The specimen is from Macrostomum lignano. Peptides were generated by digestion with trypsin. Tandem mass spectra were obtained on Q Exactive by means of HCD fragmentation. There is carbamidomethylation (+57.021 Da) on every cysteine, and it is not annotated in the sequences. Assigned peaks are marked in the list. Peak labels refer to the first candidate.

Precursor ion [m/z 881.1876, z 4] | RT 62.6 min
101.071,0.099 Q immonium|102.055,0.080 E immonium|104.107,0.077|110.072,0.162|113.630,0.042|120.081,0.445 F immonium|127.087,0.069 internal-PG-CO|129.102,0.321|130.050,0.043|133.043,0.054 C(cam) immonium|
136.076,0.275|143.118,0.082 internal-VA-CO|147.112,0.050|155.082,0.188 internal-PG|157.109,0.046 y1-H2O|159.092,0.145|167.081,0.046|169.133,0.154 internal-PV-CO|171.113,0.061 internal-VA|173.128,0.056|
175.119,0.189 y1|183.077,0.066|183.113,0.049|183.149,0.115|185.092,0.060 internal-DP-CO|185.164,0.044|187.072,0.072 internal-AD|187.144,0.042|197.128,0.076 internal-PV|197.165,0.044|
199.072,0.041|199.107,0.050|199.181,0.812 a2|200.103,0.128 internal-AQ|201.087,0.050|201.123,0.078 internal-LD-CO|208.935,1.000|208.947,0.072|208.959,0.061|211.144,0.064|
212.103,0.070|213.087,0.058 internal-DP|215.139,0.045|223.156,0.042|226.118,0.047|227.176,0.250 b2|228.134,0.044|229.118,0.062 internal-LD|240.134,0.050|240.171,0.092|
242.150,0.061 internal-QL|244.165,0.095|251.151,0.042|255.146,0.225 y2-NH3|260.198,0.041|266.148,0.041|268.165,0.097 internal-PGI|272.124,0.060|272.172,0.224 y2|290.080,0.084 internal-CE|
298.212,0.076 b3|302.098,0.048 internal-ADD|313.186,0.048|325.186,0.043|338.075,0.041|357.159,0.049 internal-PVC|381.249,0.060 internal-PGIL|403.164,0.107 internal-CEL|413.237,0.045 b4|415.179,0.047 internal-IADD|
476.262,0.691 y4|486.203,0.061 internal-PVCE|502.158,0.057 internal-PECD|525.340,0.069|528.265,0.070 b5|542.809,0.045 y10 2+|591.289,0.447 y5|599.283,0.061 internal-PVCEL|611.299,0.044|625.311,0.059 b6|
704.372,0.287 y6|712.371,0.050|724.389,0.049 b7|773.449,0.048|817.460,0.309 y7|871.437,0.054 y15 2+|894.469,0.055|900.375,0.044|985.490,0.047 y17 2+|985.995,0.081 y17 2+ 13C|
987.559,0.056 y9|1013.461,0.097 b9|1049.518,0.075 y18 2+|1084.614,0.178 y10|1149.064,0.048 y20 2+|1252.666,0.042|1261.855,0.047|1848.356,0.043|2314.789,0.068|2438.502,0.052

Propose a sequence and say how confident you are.
LIADDPVCELVAQQLDRPECDPGILLDGFPR
Probability correct: 99%